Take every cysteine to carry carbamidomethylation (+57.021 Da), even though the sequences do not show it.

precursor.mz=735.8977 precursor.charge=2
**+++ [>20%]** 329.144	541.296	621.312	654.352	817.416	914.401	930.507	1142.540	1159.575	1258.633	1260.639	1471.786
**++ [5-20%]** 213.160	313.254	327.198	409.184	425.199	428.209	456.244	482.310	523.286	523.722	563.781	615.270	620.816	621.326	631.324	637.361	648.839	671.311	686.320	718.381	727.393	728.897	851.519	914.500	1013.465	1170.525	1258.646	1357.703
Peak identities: 482.310 [y4]; 654.352 [y6]; 817.416 [y7]; 930.507 [y8]; 1159.575 [y10]; 1258.646 [y11]; 1357.703 [y12]; 213.160 [b2]; 541.296 [b5]; 563.781 [b10 2+]; 1142.540 [y10-NH3]; 620.816 [y11-H2O 2+]; 621.312 [y11-NH3 2+]; 523.286 [b5-H2O]; 637.361 [b6-NH3]; 727.393 [parent-NH3 2+]; 329.144 [int(VND)]; 409.184 [int(GDHV)]
Hits: {"LVVNDLYGDHVVK": 0.99}
Modified residues: none; Molecular formula: C67H107N17O20; Intensity explained: 55%; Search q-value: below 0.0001; Protein: PKHD-type hydroxylase CC_0027 (CC_0027, Q9AC39); Residues: 132-144; Taxon: Caulobacter vibrioides; Neutral mass: 1469.781 Da; Peptide ends: one end was not made by the enzyme

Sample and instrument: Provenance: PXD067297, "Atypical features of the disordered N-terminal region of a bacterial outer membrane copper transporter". The sample was taken from Caulobacter vibrioides NA1000. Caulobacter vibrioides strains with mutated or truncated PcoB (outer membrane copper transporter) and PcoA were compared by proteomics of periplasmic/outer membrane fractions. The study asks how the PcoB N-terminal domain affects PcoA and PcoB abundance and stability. Sample details: strain: NA1000; medium: PYE. The enzyme used for digestion was trypsin. Data acquired on timsTOF Pro.